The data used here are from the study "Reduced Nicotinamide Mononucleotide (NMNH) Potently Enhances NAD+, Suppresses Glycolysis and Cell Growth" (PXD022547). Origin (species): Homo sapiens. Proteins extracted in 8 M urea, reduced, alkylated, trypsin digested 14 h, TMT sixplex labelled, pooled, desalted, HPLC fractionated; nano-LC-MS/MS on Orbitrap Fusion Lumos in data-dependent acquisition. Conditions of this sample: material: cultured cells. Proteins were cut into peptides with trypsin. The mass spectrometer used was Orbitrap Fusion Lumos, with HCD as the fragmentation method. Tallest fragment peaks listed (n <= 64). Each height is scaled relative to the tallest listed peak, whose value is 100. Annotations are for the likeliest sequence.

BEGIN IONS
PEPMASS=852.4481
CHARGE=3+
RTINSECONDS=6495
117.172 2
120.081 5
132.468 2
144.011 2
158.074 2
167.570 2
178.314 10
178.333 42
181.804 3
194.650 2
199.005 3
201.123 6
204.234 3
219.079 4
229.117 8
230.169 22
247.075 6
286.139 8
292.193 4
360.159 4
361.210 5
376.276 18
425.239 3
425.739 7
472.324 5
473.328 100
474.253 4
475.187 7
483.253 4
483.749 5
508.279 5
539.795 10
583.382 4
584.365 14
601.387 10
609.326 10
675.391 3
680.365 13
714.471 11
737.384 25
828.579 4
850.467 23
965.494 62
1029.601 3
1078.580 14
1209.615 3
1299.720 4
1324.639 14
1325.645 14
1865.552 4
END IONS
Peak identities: y1 at 376.276, y2 at 473.328, y3 at 601.387, y4 at 714.471, b1 at 361.210, b2 at 508.279, b3 at 609.326, b4 at 680.365, b5 at 737.384, b6 at 850.467, b7 at 965.494, b8 at 1078.580, b9 at 1209.615, b10 at 1324.639, y3-NH3 at 584.365, ID-CO internal at 201.123, MD-CO internal at 219.079, ID internal at 229.117, MD internal at 247.075, GID internal at 286.139, DLM internal at 360.159, DLMD internal at 475.187, immonium F at 120.081, cleaved tag at 230.169, b10 13C at 1325.645
Peptide candidates:
- (+229.16)-MFTAGIDLMDMASDILQPK(+229.16)	0.99
Calculated monoisotopic mass: 2554.3251 Da; Mass error: -1.0 ppm; Explained intensity: 75%; Bond coverage: 14 of 18; Source protein: Delta(3,5)-Delta(2,4)-dienoyl-CoA isomerase, mitochondrial (ECH1, Q13011); Precursor neutral mass: 2554.322 Da; Order not fixed by the main ion series: M11-I15